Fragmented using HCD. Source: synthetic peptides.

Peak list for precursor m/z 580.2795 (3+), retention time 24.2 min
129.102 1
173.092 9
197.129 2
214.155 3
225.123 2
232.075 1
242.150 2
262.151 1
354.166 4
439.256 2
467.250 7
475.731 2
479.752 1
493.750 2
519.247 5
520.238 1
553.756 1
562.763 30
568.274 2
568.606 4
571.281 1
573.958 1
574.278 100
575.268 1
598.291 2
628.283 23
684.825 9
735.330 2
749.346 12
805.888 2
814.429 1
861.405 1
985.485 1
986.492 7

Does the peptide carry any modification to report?
Modifications to report: none.

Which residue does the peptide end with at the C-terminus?
Arginine (R)

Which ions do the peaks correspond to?
ion	m/z
y2 +SR	262.151
y4 +EE	520.238
y6 +SQ	735.330
y8^2+ +SK	475.731
y9^2+ +S	519.247
y10^2+ +S	562.763
y11^2+ +M	628.283
y12^2+ +L	684.825
y13^2+ +E	749.346
y14^2+ +L	805.888
b2 +QL	242.150
y10-H2O^2+	553.756
b2-NH3	225.123
b3-NH3	354.166
b4-NH3	467.250
b5-NH3	598.291
b9-H2O	986.492
b9-H2O^2+	493.750
a2	214.155
parent-H2O^3+	574.278

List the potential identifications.
QLELMSSSKSQEESR
Posterior probability: 99%
Other contenders: none in contention

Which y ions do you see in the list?
y2, y4, y6, y8, y9, y10, y11, y12, y13 and y14.

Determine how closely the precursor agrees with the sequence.
Theoretical m/z = 580.2807, thus error = -2.1 ppm.

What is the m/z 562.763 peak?
At m/z 562.763: y10^2+, corresponding to the last 10 residues (SSSKSQEESR), charge 2+.

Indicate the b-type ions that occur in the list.
b2.